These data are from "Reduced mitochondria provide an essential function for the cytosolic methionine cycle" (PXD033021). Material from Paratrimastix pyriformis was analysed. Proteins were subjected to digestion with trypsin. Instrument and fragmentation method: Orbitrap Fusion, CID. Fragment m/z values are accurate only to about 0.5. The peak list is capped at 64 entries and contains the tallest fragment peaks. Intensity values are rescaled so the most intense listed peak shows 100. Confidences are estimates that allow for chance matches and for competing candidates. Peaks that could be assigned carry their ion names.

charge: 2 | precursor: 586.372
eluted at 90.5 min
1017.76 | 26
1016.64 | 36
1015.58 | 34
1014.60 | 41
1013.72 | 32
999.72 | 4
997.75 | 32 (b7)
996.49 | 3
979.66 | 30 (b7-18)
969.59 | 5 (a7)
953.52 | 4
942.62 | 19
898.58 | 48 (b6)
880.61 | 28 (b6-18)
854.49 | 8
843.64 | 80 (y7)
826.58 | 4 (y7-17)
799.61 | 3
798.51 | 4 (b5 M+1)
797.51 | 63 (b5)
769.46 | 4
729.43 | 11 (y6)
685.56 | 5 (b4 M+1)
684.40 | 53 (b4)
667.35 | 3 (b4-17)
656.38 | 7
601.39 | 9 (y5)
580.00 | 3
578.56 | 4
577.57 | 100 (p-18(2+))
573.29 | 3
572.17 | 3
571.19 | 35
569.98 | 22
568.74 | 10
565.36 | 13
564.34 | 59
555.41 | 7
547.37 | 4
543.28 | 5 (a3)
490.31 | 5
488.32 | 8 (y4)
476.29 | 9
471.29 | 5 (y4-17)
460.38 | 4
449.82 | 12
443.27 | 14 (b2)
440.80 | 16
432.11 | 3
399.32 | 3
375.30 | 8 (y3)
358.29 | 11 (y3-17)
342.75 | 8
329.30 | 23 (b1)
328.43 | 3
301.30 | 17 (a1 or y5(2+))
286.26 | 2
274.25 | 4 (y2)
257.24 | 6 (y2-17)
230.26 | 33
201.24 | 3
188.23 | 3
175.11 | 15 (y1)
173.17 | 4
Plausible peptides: {"[TMT6plex]-VNQLLTVR": "99%"}
Mods: a TMT 6/10/11-plex tag on the N-terminus
Molecular formula: C49[13C]4H95N14[15N]O14
Matched intensity: 55%
Cleavages seen: 7 of 7
Protein: Heat shock 70 kDa protein (PAPYR_5840, A0ABQ8UL59)
Measured neutral mass: 1170.729 Da